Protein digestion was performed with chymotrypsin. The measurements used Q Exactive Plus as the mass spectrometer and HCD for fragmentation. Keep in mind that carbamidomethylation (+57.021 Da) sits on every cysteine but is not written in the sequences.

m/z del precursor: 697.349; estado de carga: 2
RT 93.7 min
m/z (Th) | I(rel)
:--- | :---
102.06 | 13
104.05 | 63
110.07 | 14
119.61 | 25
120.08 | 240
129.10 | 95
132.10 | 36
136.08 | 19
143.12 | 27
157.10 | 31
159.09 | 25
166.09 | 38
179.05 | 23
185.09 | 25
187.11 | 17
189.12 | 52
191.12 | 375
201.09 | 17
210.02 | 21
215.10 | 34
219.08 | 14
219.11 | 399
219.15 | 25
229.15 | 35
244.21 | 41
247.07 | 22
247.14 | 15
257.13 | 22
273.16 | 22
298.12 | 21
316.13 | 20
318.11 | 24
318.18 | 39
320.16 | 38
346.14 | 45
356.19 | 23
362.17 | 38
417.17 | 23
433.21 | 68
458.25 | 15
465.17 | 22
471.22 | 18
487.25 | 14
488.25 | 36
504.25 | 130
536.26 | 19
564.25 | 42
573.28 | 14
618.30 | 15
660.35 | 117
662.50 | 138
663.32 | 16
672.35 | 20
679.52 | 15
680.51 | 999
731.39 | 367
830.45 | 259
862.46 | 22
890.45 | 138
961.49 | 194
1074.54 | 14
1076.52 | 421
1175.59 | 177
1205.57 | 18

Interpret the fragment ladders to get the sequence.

In neutral form, the 2+ precursor at m/z 697.349 has a mass of 1392.683 Da.

From the C-terminus, the y series, with water plus one proton (19.018) as its origin:
y1 132.10: +113.08 = L/I
y2 189.12: +57.02 = G
y3 320.16: +131.04 = M
y5 504.25: +184.09 = maybe P + S; order not shown
y6 660.35: +156.10 = R
y7 731.39: +71.04 = A
y8 830.45: +99.06 = V
y9 961.49: +131.04 = M
y10 1076.52: +115.03 = D
y11 1175.59: +99.07 = V
Delta mass, final y ion to intact peptide (MH+): 218.10 = maybe A + F; order not shown

Take a proton (1.007) as the start and read the b series from the N-terminus:
b2 219.11: +218.10 = maybe A + F; order not shown
b3 318.18: +99.07 = V
b4 433.21: +115.03 = D
b5 564.25: +131.04 = M
b6 663.32: +99.07 = V
b8 890.45: +227.13 = maybe A + R, or L/I + N, or Q + V; order not shown
b10 1074.54: +184.09 = maybe P + S; order not shown
b11 1205.57: +131.03 = M
MH+ less water exceeds the last b ion by 170.11, corresponding to maybe A + V, or G + L/I; order not shown

Result: <218.10>VDMVAR<184.09>MGL, incomplete where a mass is shown. Leu and Ile weigh the same, so both are written L.

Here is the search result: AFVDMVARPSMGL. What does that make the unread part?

AF accounts for the 218.10 gap (calc. 218.106).
PS accounts for the 184.09 gap (calc. 184.085).
Its calculated mass is 1392.689 Da, and the precursor gives 1392.683.

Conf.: 0.99
Annotated peaks: Imm-M (104.05); Imm-F (120.08); y1+ (132.10); int. PS-CO (157.10); int. PS (185.09); int. VD-CO (187.11); y2+ (189.12); a2+ (191.12); int. VD (215.10); int. SM (219.08); b2+ (219.11); int. FV-CO (219.15); int. DM (247.07); int. FV (247.14); int. PSM-H2O (298.12); int. PSM (316.13); b3+ (318.18); y3+ (320.16); int. VDM (346.14); int. FVD (362.17); b4+ (433.21); int. MVAR (458.25); y5+ (504.25); a5+ (536.26); b5+ (564.25); y6+ (660.35); b6+ (663.32); y7+ (731.39); y8+ (830.45); a8+ (862.46); b8+ (890.45); y9+ (961.49); b10+ (1074.54); y10+ (1076.52); y11+ (1175.59); b11+ (1205.57)